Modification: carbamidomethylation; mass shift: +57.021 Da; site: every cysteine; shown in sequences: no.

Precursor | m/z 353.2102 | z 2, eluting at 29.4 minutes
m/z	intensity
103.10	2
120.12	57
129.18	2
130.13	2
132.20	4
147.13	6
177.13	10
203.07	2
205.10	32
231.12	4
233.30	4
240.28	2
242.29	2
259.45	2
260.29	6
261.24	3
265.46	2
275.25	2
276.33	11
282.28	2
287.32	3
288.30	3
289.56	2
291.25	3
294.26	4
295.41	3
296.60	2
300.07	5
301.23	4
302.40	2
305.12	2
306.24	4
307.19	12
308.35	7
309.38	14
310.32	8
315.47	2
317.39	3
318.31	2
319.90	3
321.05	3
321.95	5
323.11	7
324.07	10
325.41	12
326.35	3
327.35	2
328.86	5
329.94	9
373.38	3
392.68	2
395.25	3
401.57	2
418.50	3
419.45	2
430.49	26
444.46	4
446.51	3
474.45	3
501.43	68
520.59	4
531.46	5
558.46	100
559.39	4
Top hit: FGAGLLK
Posterior probability: 99%
Bond coverage: 6 of 6
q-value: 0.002
Organism: Homo sapiens
Precursor neutral mass: 704.406 Da
Order not fixed by the main ion series: none
Identified fragments: 558.46: y6, 501.43: y5, 205.10: b2, 430.49: y4, 276.33: b3, 177.13: a2, 147.13: y1, 260.29: y2, 373.38: y3, 242.29: y2-H2O, 129.18: y1-H2O

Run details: Sampled organism(s): Homo sapiens. Sample details: material: cerebrospinal fluid; clinical group: pneumococcal meningitis; time: hospital admission, before antibiotics. Digest: trypsin. Acquisition details: instrument LTQ Orbitrap, fragmentation CID. MS2 resolution: low (0.5 m/z tolerance).